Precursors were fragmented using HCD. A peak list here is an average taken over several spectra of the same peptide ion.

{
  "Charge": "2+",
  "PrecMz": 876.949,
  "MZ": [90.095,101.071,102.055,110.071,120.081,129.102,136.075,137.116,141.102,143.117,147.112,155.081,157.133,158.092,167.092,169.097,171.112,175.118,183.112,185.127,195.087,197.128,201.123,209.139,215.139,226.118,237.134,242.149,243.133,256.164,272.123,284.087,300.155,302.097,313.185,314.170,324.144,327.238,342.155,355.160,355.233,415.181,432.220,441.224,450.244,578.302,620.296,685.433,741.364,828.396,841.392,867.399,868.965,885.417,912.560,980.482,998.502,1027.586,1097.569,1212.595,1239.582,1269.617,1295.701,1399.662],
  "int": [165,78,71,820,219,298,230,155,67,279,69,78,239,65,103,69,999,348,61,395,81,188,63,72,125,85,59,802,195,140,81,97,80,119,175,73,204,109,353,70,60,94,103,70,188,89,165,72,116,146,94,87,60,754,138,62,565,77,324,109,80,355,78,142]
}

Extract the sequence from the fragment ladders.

For precursor m/z 876.949 and charge 2+: neutral mass 1751.883 Da.

Starting from water plus a proton (19.018), the y series reads from the C-terminus:
y1 185.127: +166.109 = R(+10.01)
y2 256.164: +71.037 = A
y3 313.185: +57.021 = G
y4 450.244: +137.059 = H
y5 578.302: +128.058 = Q
y6 741.364: +163.062 = Y
y7 828.396: +87.032 = S
y8 885.417: +57.021 = G
y9 998.502: +113.085 = L/I
y10 1097.569: +99.067 = V
y11 1212.595: +115.026 = D
y12 1269.617: +57.022 = G
Delta (MH+ - last y): 483.27 = an unresolved gap

Beginning at a proton (1.007), read the b ions from the N-terminus:
b2 171.112: +170.105 = possibly A + V, or G + L/I (order not shown)
b3 242.149: +71.037 = A
b4 355.233: +113.084 = L/I

b 355.233 plus y 1269.617 differs from the neutral mass plus two protons by 129.05 = E

These singly charged ions give only part of the sequence: (170.105 Da)ALEGDVLGSYQHGAR[Label:13C(6)15N(4)]. Each L may be isoleucine.

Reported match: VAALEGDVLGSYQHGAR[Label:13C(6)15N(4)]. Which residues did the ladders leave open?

- VA: calculated 170.106, observed 170.105
Whole peptide: calculated 1751.883 Da, measured 1751.883.

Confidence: confident, 99%
Labelled peaks: {"101.07": "Q immonium", "102.06": "E immonium", "110.07": "H immonium", "136.08": "Y immonium", "143.12": "a2", "167.09": "int. HG-CO", "171.11": "b2", "185.13": "y1", "195.09": "int. HG", "215.14": "int. LE-CO", "242.15": "b3", "243.13": "int. LE", "256.16": "y2", "272.12": "int. GDV", "284.09": "int. EGD-H2O", "300.16": "int. LEG", "302.10": "int. EGD", "313.19": "y3", "314.17": "int. ALE", "327.24": "a4", "355.23": "b4", "415.18": "int. LEGD", "450.24": "y4", "578.30": "y5", "741.36": "y6", "828.40": "y7", "867.40": "y8-H2O", "885.42": "y8", "980.48": "y9-H2O", "998.50": "y9", "1097.57": "y10", "1212.60": "y11", "1269.62": "y12"}